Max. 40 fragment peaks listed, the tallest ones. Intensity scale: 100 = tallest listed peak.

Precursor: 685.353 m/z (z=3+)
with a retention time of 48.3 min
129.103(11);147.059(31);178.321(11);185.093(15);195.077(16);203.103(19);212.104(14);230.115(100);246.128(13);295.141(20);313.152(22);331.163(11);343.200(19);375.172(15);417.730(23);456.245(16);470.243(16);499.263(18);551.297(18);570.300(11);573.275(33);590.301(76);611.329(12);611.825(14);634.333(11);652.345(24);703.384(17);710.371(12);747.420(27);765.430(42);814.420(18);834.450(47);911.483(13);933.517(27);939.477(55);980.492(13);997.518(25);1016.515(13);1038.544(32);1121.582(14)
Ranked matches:
* TQLAHTLC[+71.0371]VTTQ[-17.0265]LPTNMK, 0.70
* other, 0.30
Precursor neutral mass: 2053.037 Da
Peak assignments: 129.103: y1-H2O | 185.093: int(TT-H2O) | 203.103: int(TT) | 212.104: b2-H2O | 230.115: b2 | 295.141: int(PTN-H2O) | 313.152: int(PTN) | 343.200: b3 | 375.172: y3-NH3 | 470.243: b8++ | 551.297: b5 | 570.300: b10++ | 573.275: y5-NH3 | 590.301: y5 | 611.825: b11-H2O++ | 634.333: b6-H2O | 652.345: b6 | 703.384: y6 | 747.420: b7-H2O | 765.430: b7 | 814.420: y7 | 911.483: a8 | 939.477: b8 | 1016.515: y9 | 1038.544: b9 | 1121.582: b10-H2O

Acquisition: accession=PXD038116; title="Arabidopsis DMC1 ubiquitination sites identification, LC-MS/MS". Experimental condition: organism: Arabidopsis thaliana; material: recombinant DMC1 protein purified from Escherichia coli; treatment: in vitro ubiquitination assay. Cleavage enzyme: trypsin. MS/MS acquired on Orbitrap Fusion Lumos.